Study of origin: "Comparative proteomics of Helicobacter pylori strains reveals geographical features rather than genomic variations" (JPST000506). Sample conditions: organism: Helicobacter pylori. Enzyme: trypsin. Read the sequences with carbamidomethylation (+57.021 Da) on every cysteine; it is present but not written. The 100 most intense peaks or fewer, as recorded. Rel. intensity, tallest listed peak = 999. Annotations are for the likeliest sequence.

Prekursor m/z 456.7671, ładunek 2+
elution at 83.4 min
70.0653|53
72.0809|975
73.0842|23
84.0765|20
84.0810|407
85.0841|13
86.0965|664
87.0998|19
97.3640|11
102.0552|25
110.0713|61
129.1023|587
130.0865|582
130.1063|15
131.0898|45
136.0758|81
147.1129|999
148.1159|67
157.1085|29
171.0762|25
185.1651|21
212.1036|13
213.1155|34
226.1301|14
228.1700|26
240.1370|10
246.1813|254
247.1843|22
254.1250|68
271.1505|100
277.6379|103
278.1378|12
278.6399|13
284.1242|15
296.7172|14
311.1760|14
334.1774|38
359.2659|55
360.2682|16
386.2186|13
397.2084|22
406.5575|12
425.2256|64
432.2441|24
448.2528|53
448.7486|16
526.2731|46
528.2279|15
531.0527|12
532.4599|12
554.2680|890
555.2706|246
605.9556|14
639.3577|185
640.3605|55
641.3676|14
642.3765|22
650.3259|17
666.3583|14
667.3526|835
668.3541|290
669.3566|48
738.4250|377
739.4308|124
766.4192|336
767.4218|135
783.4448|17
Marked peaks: imm. P = 70.0653 | imm. V = 72.0809 | imm. V 13C = 73.0842 | imm. K-NH3 = 84.0810 | imm. K-NH3 13C = 85.0841 | imm. L/I = 86.0965 | imm. L/I 13C = 87.0998 | imm. E = 102.0552 | y1-H2O+ = 129.1023 | y1-NH3+ = 130.0865 | y1-H2O+ 13C = 130.1063 | y1-NH3+ 13C = 131.0898 | y1+ = 147.1129 | y1+ 13C = 148.1159 | int. NP = 212.1036 | b4++ = 213.1155 | y2-H2O+ = 228.1700 | y2+ = 246.1813 | y2+ 13C = 247.1843 | b2-NH3+ = 254.1250 | b2+ = 271.1505 | b5++ = 277.6379 | b5++ 13C = 278.1378 | int. PGE = 284.1242 | b6++ = 334.1774 | y3+ = 359.2659 | y3+ 13C = 360.2682 | int. PGEL = 397.2084 | b4+ = 425.2256 | precursor-NH3++ = 448.2528 | a5+ = 526.2731 | b5+ = 554.2680 | b5+ 13C = 555.2706 | a6+ = 639.3577 | a6+ 13C = 640.3605 | a6+ 13C2 = 641.3676 | y6+ = 642.3765 | b6-NH3+ = 650.3259 | b6+ = 667.3526 | b6+ 13C = 668.3541 | b6+ 13C2 = 669.3566 | a7+ = 738.4250 | a7+ 13C = 739.4308 | b7+ = 766.4192 | b7+ 13C = 767.4218
Call: RNPGELVK
ID confidence: secure, 98%
Alternatives: n/a
PTMs: none; Chemical formula: C39H69N13O12; Protein's organism: Helicobacter pylori; Observed mass: 911.520 Da; Residues the ladder does not order: R1-N2, P3-G4